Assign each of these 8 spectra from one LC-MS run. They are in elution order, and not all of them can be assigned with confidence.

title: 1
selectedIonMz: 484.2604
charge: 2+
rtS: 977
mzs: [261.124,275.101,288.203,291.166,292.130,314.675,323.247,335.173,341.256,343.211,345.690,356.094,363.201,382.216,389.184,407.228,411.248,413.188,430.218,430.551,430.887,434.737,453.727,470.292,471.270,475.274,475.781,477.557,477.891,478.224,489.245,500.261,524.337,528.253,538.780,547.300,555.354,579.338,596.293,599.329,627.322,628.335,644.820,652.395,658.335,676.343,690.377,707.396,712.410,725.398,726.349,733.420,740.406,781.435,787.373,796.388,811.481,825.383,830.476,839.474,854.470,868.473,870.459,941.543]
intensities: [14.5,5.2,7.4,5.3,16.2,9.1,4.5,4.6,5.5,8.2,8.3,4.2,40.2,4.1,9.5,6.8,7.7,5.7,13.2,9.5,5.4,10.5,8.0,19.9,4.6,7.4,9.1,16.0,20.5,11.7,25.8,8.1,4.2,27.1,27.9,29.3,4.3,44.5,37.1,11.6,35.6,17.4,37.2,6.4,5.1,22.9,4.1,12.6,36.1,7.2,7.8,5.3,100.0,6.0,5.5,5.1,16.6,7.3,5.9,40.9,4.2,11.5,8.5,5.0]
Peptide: PYQPHAVR, toss-up
Observed mass: 966.506 Da
Fragment assignments:
* 261.124 = b2
* 345.690 = y6-NH3²⁺
* 389.184 = b3
* 579.338 = y5
* 707.396 = y6
* 870.459 = y7

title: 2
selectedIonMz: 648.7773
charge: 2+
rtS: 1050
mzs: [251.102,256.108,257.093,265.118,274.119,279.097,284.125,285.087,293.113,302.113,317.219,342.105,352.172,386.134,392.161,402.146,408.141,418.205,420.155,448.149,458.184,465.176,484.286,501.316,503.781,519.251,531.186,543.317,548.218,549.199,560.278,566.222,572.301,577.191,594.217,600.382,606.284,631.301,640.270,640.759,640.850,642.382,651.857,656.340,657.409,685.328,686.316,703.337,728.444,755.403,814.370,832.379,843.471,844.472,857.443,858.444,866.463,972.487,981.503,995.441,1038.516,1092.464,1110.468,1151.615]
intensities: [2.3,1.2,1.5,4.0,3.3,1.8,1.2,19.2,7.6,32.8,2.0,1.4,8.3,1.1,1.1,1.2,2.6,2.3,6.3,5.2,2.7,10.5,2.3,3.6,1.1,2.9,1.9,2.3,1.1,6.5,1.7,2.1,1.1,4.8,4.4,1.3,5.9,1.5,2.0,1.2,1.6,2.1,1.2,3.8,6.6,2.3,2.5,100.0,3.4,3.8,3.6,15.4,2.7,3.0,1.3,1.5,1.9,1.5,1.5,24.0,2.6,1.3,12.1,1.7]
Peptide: WDYEPSTGDAR, near certain
Chemical formula: C56H77N15O21
Theoretical neutral mass: 1295.5418 Da
Observed mass: 1295.540 Da
Fragment assignments:
* 251.102 = internal DY-CO
* 265.118 = internal YE-CO
* 274.119 = a2
* 279.097 = internal DY
* 293.113 = internal YE
* 302.113 = b2
* 352.172 = y7²⁺
* 408.141 = internal DYE
* 418.205 = y4
* 458.184 = internal PSTGD
* 465.176 = b3
* 519.251 = y5
* 566.222 = a4
* 594.217 = b4
* 606.284 = y6
* 640.270 = precursor-NH3²⁺
* 685.328 = y7-H2O
* 686.316 = y7-NH3
* 703.337 = y7
* 814.370 = y8-H2O
* 832.379 = y8
* 995.441 = y9
* 1092.464 = y10-H2O
* 1110.468 = y10

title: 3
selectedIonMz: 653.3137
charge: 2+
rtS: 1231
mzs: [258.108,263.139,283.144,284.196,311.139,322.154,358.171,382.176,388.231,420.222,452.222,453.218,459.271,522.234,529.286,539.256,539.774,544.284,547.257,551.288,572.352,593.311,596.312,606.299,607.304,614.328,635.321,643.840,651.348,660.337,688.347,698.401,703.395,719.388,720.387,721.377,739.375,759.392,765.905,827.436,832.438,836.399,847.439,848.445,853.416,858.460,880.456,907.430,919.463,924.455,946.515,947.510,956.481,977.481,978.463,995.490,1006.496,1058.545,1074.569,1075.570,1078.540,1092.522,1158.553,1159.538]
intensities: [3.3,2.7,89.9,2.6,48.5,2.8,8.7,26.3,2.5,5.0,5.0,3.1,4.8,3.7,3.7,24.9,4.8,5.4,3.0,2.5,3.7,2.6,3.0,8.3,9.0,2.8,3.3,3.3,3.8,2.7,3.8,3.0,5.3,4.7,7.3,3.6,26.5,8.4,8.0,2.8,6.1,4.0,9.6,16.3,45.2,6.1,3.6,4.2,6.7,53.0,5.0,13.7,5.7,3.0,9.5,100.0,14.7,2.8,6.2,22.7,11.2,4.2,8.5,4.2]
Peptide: FYAANSLSNYR, near certain
Chemical formula: C59H84N16O18
Theoretical neutral mass: 1304.6149 Da
Observed mass: 1304.613 Da
Fragment assignments:
* 283.144 = a2
* 311.139 = b2
* 382.176 = b3
* 452.222 = y3
* 453.218 = b4
* 522.234 = y4-NH3
* 539.256 = y4
* 635.321 = y5-NH3
* 739.375 = y6
* 836.399 = b8-H2O
* 853.416 = y7
* 907.430 = y8-NH3
* 924.455 = y8
* 977.481 = y9-H2O
* 978.463 = y9-NH3
* 995.490 = y9
* 1158.553 = y10

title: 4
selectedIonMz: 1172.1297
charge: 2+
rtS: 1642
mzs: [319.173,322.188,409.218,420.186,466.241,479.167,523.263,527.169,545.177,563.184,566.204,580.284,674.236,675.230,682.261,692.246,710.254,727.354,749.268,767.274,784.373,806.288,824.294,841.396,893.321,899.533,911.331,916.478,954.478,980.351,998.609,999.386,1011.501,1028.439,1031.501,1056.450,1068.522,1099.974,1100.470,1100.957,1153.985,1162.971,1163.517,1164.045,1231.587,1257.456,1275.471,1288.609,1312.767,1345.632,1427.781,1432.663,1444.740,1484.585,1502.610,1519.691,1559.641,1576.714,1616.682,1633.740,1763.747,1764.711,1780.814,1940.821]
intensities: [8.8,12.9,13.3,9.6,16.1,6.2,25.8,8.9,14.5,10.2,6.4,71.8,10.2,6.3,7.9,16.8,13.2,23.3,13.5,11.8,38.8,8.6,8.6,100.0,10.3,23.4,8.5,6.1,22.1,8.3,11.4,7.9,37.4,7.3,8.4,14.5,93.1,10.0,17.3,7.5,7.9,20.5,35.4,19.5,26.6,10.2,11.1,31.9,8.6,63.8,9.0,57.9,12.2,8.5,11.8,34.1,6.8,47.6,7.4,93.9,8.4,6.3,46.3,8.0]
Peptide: KELSASSNVDNTVVGPSILISGR, toss-up
Observed mass: 2342.245 Da
Fragment assignments:
* 319.173 = y3
* 899.533 = y9
* 916.478 = b9
* 998.609 = y10
* 1031.501 = b10
* 1312.767 = y13
* 1427.781 = y14
* 1444.740 = b14

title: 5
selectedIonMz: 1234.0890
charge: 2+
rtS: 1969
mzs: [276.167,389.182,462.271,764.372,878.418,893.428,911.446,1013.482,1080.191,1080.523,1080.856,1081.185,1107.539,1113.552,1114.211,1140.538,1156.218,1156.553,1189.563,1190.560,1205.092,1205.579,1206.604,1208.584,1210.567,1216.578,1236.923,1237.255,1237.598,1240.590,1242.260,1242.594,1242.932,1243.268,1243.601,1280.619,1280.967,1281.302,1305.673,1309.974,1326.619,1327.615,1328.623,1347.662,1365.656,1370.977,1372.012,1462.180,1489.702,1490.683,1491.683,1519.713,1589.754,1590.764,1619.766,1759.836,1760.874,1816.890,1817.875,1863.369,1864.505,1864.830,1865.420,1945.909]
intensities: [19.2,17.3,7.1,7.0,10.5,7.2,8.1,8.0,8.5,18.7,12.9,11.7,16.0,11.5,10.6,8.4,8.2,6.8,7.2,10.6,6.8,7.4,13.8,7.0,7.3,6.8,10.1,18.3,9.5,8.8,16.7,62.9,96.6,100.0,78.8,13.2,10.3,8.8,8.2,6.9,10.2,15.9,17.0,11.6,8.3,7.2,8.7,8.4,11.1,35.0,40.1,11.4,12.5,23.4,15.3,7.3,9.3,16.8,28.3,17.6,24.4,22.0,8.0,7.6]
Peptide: ATEGYQGGLVYSTDLFESATAER at M+2, toss-up
Observed mass: 2466.163 Da (M+2 peak)
Fragment assignments:
* 1326.619 = y12
* 1327.615 = b13
* 1328.623 = b13 iso1
* 1489.702 = y13

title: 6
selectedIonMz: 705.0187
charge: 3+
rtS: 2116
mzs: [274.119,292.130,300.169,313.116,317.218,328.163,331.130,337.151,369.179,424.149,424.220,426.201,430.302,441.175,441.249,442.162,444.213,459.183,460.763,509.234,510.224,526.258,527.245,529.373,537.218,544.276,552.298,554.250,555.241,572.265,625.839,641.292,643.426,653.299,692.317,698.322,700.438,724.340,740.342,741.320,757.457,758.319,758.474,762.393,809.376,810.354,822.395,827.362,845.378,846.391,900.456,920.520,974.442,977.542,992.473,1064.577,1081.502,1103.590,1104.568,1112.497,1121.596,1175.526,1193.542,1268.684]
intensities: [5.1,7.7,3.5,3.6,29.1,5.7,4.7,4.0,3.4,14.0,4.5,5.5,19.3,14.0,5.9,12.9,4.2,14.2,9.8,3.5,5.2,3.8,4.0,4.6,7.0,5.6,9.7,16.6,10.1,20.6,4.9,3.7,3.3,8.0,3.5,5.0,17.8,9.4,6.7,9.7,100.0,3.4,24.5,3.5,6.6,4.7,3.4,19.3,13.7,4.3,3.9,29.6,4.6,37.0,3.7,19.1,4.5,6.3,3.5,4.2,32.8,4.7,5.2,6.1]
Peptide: QDNTIWSFGSGYGGNVLLGK, near certain
Chemical formula: C95H141N25O30
Theoretical neutral mass: 2112.0276 Da
Observed mass: 2112.034 Da
Fragment assignments:
* 274.119 = internal WS
* 292.130 = internal SFG
* 300.169 = internal IW
* 317.218 = y3
* 328.163 = internal GGNV
* 430.302 = y4
* 441.175 = b4-H2O
* 442.162 = b4-NH3
* 459.183 = b4
* 460.763 = y9²⁺
* 529.373 = y5
* 544.276 = a5
* 552.298 = y12-H2O²⁺
* 554.250 = b5-H2O
* 555.241 = b5-NH3
* 572.265 = b5
* 700.438 = y7
* 740.342 = b6-H2O
* 741.320 = b6-NH3
* 757.457 = y8
* 762.393 = y15-H2O²⁺
* 827.362 = b7-H2O
* 845.378 = b7
* 920.520 = y9
* 974.442 = b8-H2O
* 977.542 = y10
* 1064.577 = y11
* 1103.590 = y12-H2O
* 1104.568 = y12-NH3
* 1121.596 = y12

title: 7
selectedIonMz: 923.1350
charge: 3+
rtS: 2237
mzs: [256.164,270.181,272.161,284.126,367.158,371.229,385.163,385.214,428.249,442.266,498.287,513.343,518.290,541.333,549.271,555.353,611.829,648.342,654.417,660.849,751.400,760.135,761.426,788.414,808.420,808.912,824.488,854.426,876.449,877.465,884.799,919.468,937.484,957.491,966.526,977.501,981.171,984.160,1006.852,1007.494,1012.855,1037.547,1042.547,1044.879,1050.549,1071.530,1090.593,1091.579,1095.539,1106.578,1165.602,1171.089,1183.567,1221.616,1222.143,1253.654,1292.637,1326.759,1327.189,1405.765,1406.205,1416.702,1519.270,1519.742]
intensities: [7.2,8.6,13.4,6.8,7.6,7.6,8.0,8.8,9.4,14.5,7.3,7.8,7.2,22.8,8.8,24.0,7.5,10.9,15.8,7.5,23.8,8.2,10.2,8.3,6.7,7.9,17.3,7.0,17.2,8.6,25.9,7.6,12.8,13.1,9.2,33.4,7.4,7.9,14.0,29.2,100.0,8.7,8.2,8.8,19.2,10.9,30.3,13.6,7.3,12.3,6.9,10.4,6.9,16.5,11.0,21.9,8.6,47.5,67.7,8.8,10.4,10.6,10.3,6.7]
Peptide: ALAEIKPQN[+0.9840]AQGEYYLTDLVEMAAK, very likely; ALAEIKPQ[+0.9840]NAQGEYYLTDLVEMAAK, long shot
The fragments leave the site open.
Chemical formula: C123H195N29O41S
Theoretical neutral mass: 2766.3786 Da
Observed mass: 2766.383 Da
Fragment assignments under the best match:
* 256.164 = b3
* 272.161 = y3-NH3
* 371.229 = internal EIK
* 385.214 = b4
* 442.266 = internal AEIK
* 498.287 = b5
* 549.271 = y5
* 611.829 = b12²⁺
* 648.342 = y6
* 761.426 = y7
* 876.449 = y8
* 937.484 = b17-H2O²⁺
* 966.526 = b9
* 977.501 = y9
* 1037.547 = b10
* 1090.593 = y10
* 1165.602 = b11
* 1183.567 = y21-NH3²⁺
* 1253.654 = y11
* 1416.702 = y12

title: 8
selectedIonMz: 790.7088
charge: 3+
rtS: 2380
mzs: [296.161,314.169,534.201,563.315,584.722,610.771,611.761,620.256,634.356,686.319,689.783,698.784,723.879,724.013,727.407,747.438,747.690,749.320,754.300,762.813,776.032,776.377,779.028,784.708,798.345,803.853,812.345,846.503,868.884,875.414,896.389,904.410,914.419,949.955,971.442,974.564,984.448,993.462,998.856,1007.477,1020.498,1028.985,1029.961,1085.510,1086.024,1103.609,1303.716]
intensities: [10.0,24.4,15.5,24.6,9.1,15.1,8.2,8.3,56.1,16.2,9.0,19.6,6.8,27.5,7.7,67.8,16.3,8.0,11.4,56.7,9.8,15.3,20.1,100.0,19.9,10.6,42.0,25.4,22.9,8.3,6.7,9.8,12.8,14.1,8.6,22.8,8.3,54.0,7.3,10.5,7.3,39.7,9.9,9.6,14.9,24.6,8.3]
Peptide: EALASADQGADTVEQVIASTLSR, carrying a calcium ion in place of two protons (+37.947 Da) at an undetermined site, very likely
Observed mass: 2369.105 Da
Fragment assignments:
* 296.161 = b3-H2O
* 314.169 = b3
* 563.315 = y5
* 634.356 = y6
* 686.319 = y20³⁺
* 724.013 = y21³⁺
* 747.438 = y7
* 747.690 = y22³⁺
* 784.708 = precursor-H2O³⁺
* 846.503 = y8
* 914.419 = b10
* 949.955 = y18²⁺
* 974.564 = y9
* 984.448 = y19-H2O²⁺
* 993.462 = y19²⁺
* 1028.985 = y20²⁺
* 1085.510 = y21²⁺
* 1103.609 = y10
* 1303.716 = y12

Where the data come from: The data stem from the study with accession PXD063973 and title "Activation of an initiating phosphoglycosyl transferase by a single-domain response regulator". Sample origin: Myxococcus xanthus DK 1622. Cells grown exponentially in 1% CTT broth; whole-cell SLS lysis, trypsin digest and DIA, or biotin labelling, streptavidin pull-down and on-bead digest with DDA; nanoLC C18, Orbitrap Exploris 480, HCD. Sample conditions: strain: DK1622 background; material: cells. Protease for the digest: trypsin. MS instrument: Orbitrap Exploris 480 | fragmentation: HCD.